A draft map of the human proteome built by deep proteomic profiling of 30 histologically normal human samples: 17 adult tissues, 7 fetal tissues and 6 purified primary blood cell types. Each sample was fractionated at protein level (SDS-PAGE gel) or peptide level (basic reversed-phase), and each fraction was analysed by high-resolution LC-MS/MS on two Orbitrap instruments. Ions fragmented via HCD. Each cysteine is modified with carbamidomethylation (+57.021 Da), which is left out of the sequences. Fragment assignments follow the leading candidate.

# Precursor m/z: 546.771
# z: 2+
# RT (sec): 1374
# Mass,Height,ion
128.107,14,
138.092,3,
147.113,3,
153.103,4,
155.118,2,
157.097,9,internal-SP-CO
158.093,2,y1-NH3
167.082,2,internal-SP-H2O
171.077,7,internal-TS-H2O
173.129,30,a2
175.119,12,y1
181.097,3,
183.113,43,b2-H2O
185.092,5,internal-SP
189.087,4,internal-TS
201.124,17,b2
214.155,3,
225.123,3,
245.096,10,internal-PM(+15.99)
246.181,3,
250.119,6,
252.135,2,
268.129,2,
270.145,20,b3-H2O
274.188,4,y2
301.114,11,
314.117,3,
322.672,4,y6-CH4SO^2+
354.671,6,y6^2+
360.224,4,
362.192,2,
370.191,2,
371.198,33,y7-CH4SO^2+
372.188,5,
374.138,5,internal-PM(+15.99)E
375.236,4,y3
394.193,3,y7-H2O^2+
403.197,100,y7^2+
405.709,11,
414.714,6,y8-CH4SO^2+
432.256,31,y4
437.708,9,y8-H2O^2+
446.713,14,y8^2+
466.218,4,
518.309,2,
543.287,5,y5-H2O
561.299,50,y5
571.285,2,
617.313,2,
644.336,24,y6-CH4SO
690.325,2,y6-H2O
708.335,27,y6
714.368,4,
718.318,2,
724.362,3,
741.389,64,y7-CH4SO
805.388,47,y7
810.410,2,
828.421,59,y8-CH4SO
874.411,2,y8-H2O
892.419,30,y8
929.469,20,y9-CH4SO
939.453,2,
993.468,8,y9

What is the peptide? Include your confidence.
VTSPM(+15.99)EGTVR, confident, 99%

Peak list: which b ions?
b2.

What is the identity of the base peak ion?
Ion: y7^2+. m/z: 403.197. Corresponds to the last 7 residues (PMEGTVR), charge 2+.

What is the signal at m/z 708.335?
m/z 708.335 corresponds to y6, i.e. the last 6 residues (MEGTVR), charge 1+.

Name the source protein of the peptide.
Pyruvate carboxylase, mitochondrial (PC, P11498), residues 1149 to 1158.